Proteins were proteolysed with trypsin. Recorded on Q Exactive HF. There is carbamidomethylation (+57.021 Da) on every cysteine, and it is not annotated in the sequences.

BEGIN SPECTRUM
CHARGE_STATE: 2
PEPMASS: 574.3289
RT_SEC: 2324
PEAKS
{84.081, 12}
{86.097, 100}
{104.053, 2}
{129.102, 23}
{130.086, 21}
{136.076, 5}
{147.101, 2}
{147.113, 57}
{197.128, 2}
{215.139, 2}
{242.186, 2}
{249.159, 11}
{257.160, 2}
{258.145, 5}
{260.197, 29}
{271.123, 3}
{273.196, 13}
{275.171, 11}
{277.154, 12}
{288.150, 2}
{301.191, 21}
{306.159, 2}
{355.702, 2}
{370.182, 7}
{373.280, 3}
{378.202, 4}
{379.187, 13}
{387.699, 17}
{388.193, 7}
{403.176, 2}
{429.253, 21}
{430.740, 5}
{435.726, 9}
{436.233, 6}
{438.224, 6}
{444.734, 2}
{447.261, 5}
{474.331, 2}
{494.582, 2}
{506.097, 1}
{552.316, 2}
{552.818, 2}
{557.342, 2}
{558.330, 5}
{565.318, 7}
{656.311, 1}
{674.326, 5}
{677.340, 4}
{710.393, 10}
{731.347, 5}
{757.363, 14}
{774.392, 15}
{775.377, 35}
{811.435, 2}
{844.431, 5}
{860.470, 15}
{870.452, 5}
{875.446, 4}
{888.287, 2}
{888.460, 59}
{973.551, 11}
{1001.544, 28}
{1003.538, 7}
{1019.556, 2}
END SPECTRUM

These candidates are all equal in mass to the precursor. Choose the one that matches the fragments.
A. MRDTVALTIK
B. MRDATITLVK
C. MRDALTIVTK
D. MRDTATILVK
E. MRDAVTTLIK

Candidate E, MRDAVTTLIK. Matched fragment ions of the b and y series: 9 for A, 4 for B, 4 for C, 4 for D and 12 for E.

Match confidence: confident, 99%
Matched peaks:
86.097  imm L/I
888.460  b(8)
147.113  y(1)
775.377  b(7)
260.197  y(2)
1001.544  b(9)
129.102  y(1)-H2O
130.086  y(1)-NH3
860.470  a(8)
757.363  b(7)-H2O
379.187  b(7)-H2O++
84.081  imm K-NH3
973.551  a(9)
435.726  b(8)-H2O++
388.193  b(7)++
565.318  precursor-H2O++
870.452  b(8)-H2O
674.326  b(6)
271.123  b(2)-NH3
373.280  y(3)
288.150  b(2)
242.186  y(2)-H2O
104.053  imm M
444.734  b(8)++
403.176  b(3)
474.331  y(4)
197.128  internal TL-H2O
215.139  internal TL
656.311  b(6)-H2O